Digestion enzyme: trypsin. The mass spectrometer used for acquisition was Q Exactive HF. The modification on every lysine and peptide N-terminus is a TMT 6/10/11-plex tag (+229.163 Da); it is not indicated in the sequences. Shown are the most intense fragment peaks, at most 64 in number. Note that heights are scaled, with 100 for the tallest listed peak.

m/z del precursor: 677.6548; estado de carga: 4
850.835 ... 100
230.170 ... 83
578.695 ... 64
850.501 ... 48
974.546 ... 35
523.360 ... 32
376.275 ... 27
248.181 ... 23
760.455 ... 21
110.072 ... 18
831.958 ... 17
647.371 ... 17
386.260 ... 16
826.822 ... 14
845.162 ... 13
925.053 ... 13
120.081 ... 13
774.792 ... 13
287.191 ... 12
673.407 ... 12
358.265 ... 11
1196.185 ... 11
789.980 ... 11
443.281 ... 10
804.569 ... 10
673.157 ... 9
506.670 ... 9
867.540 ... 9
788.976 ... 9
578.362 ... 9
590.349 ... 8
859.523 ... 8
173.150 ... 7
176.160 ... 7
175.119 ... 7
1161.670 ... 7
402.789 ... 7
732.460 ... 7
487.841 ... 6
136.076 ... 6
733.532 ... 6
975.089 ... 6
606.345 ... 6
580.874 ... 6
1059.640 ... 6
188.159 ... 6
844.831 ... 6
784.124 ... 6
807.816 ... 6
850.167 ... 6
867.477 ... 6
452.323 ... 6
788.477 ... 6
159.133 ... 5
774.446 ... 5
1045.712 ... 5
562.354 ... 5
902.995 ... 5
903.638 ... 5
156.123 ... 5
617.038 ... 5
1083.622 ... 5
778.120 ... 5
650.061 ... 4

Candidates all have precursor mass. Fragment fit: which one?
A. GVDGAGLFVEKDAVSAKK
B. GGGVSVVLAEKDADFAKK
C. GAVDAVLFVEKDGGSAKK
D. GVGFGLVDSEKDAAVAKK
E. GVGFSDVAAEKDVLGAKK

D

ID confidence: confident, 99%
Labelled peaks:
376.275 → y1
733.532 → y2
804.569 → y3
402.789 → y3²⁺
903.638 → y4
452.323 → y4²⁺
487.841 → y5²⁺
1045.712 → y6
523.360 → y6²⁺
580.874 → y7²⁺
506.670 → y8³⁺
867.540 → y10²⁺
578.695 → y10³⁺
925.053 → y11²⁺
617.038 → y11³⁺
650.061 → y12³⁺
1059.640 → y14²⁺
774.792 → y16³⁺
807.816 → y17³⁺
287.191 → b1
386.260 → b2
443.281 → b3
590.349 → b4
647.371 → b5
760.455 → b6
859.523 → b7
974.546 → b8
774.446 → b11²⁺
831.958 → b12²⁺
867.477 → b13²⁺
902.995 → b14²⁺
778.120 → b17³⁺
358.265 → a2
562.354 → a4
732.460 → a6
673.157 → parent-H2O⁴⁺
673.407 → parent-NH3⁴⁺
120.081 → imm(F)
230.170 → intact tag